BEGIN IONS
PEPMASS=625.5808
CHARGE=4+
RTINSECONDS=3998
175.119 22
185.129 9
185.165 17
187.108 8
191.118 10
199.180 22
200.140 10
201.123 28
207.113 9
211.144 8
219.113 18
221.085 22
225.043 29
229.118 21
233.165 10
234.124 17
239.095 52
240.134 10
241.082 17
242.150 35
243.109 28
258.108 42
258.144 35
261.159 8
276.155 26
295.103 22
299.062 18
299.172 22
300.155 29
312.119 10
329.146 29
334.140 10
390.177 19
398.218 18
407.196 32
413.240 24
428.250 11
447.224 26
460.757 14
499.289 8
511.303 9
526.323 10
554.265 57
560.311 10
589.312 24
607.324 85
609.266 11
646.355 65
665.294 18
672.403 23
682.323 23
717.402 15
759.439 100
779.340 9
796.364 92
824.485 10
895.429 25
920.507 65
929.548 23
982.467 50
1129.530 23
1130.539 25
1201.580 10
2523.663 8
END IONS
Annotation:
b7 759.439
y6 796.364
b6 646.355
y4 554.265
y8 982.467
y2-H2O 258.144
y3 407.196
QEA internal 329.146
LDA internal 300.155
y2 276.155
LDAF internal 447.224
y7 895.429
y9 M+1 1130.539
y9 1129.530
b9 929.548
y5 682.323
GLQ internal 299.172
NQF internal 390.177
y5-NH3 665.294
b4 428.250
b2 200.140
DAF internal 334.140
y6-NH3 779.340
b5 499.289
Top hit: AKLDAFLLGLQEAFSVNQFMEK
Posterior probability: 99%
Modified residues: none
Mass error: +2.5 ppm
Matched intensity: 48%
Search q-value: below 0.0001
From protein: Exported protein (VSAL_p840_19, B6ESZ0)
Position in protein: 69-90
Residues whose order the peaks leave open: A1-K2, L3-D4, L8-G9, L10-A13, E21-K22

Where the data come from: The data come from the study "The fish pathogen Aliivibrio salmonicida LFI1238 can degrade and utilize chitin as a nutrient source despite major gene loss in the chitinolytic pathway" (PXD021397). In terms of species, the sample is from Aliivibrio salmonicida LFI1238. Sample details: strain: LFI1238; medium: minimal medium with 1% beta-chitin as sole carbon source; time: mid-exponential phase. Digest: trypsin. Setup: Q Exactive, HCD.